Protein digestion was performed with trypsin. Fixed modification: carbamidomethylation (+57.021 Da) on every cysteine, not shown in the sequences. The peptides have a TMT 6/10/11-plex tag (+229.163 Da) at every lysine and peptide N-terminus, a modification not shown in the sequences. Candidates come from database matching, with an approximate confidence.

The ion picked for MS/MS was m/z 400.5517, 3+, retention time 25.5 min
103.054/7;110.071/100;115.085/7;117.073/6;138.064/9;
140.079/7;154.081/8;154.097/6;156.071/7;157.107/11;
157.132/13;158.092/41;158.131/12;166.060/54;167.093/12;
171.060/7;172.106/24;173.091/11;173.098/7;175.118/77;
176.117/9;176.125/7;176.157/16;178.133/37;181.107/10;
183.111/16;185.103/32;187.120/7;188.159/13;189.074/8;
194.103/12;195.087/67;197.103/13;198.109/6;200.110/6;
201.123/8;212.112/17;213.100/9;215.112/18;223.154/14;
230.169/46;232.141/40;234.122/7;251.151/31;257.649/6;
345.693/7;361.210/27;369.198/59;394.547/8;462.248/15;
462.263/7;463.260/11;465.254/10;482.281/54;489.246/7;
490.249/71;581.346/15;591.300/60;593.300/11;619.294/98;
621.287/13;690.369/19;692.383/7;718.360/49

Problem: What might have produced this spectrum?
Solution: MEEVLHGR
Estimated probability: 0.99

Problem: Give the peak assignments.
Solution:
- H immonium, 110.07
- y1-H2O, 157.11
- y1-NH3, 158.09
- internal HG-CO, 167.09
- y1, 175.12
- y3^2+, 185.10
- internal HG, 195.09
- y2-NH3, 215.11
- internal LH-CO, 223.15
- whole tag, 230.17
- y2, 232.14
- internal LH, 251.15
- b1, 361.21
- y3, 369.20
- precursor-H2O^3+, 394.55
- y4-NH3, 465.25
- y4, 482.28
- b2, 490.25
- y5, 581.35
- a3, 591.30
- b3, 619.29
- a4, 690.37
- y6-H2O, 692.38
- b4, 718.36

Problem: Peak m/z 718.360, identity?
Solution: At m/z 718.360: b4, corresponding to the first 4 residues (MEEV), charge 1+.

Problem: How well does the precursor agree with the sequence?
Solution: Theoretical m/z = 400.5517, thus error = +0.1 ppm.

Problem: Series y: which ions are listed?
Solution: y1, y2, y3, y4 and y5.